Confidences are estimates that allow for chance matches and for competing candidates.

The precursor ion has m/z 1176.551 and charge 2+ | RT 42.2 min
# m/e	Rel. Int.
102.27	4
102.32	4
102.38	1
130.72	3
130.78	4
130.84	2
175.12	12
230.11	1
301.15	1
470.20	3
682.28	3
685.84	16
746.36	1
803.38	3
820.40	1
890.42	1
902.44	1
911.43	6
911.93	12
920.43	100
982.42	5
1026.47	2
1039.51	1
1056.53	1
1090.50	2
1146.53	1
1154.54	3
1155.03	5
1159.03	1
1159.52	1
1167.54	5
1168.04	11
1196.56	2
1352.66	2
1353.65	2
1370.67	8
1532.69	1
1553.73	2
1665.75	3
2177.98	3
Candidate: TAGAPDPAWDWQHVGPGYRDR
Match confidence: probable, 90%
PTMs: none
Molecular formula: C105H146N32O31
Theoretical neutral mass: 2351.0832 Da
Explained intensity: 85%
Bonds covered: 8 of 20
From protein: Nucleolar protein 3 (NOL3, O60936)
Organism: Homo sapiens
Fragment annotation: y1 (175.12); b3 (230.11); b4 (301.15); internal DPAW (470.20); internal PDPAWD (682.28); y11 2+ (685.84); y6-NH3 (746.36); y7-NH3 (803.38); y7 (820.40); y8-NH3 (902.44); y15-H2O 2+ (911.43); y15-NH3 2+ (911.93); y15 2+ (920.43); b10 (982.42); y17 2+ (1026.47); y9-NH3 (1039.51); y9 (1056.53); y19 2+ (1090.50); p-H2O 2+ (1167.54); p-NH3 2+ (1168.04); y11-H2O (1352.66); y11-NH3 (1353.65); y11 (1370.67); b14 (1532.69); b20 (2177.98)

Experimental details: Sample species: Homo sapiens. Sample details: material: right atrium biopsy; clinical group: mitral valve regurgitation; fraction: 4. Enzymatic digestion was performed using trypsin. Spectra were acquired by HCD fragmentation; the instrument was Q Exactive.